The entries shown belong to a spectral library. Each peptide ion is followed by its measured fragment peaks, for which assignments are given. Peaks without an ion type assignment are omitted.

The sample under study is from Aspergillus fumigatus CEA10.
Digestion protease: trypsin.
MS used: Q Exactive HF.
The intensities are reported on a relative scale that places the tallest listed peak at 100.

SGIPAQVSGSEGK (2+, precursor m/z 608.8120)
[
129.102	27 "y1-H2O"
141.102	89 "internal-PA-CO"
169.097	70 "internal-PA"
186.125	17 "y2-H2O"
204.134	44 "y2"
297.155	100 "internal-PAQ"
477.231	46 "y5"
564.265	92 "y6"
663.331	72 "y7"
774.358	42 "y8-NH3"
791.390	47 "y8"
862.433	52 "y9"
959.480	85 "y10"
]
Match confidence: 99%

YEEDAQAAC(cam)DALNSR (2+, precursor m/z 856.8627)
[
136.076	100 "immonium Y"
175.119	15 "y1"
265.118	49 "a2"
293.114	33 "b2"
376.195	17 "y3"
560.316	44 "y5"
906.412	53 "y8"
977.456	56 "y9"
1105.504	29 "y10"
1176.543	22 "y11"
]
Match confidence: 99%

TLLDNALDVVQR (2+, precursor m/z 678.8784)
[
158.092	3 "y1-NH3"
175.119	16 "y1"
187.144	100 "a2"
197.128	2 "b2-H2O"
201.123	3 "internal-LD-CO"
215.139	44 "b2"
228.135	4 "internal-VQ"
229.118	4 "internal-LD"
230.077	4 "internal-DN"
286.151	6 "y2-NH3"
301.114	4 "internal-DNA"
303.178	3 "y2"
343.160	6 "internal-LDN"
402.246	9 "y3"
414.197	5 "internal-LDNA"
443.250	2 "b4"
501.316	25 "y4"
616.341	19 "y5"
729.422	21 "y6"
800.462	12 "y7"
914.503	23 "y8"
1012.505	5 "y9-NH3"
1029.532	23 "y9"
1142.615	20 "y10"
]
Match confidence: 99%